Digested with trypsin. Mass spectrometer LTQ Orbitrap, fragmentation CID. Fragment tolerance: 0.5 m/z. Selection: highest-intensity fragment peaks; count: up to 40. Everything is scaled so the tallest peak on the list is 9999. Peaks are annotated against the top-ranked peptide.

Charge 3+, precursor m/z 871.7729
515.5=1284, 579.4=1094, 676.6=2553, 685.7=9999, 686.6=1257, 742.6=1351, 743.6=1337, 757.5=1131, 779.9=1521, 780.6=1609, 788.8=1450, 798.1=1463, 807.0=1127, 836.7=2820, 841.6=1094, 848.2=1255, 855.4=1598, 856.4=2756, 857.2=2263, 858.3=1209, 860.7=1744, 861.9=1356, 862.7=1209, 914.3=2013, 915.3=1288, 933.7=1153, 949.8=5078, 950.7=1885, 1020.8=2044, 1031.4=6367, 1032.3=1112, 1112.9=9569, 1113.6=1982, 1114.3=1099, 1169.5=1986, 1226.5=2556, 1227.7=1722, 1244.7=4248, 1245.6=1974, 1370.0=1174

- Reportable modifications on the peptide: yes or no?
  No, none to report.

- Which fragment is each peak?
  y10^2 = 579.4, y12^2 = 685.7, y20^3 = 779.9, y14^2 = 807.0, y15^2 or y8-NH3 = 856.4, b14-H2O^2 = 861.9, y16^2 = 914.3, y17^2 = 949.8, y9 = 1020.8, y18^2 = 1031.4, y19^2 = 1112.9, y20^2 = 1169.5, b10-H2O = 1226.5, b10 = 1244.7, b10 isotope = 1245.6

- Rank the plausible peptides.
  EFIYYADVKDPDHFPFVVLGNK
Certainty: 0.99

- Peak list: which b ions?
  b10.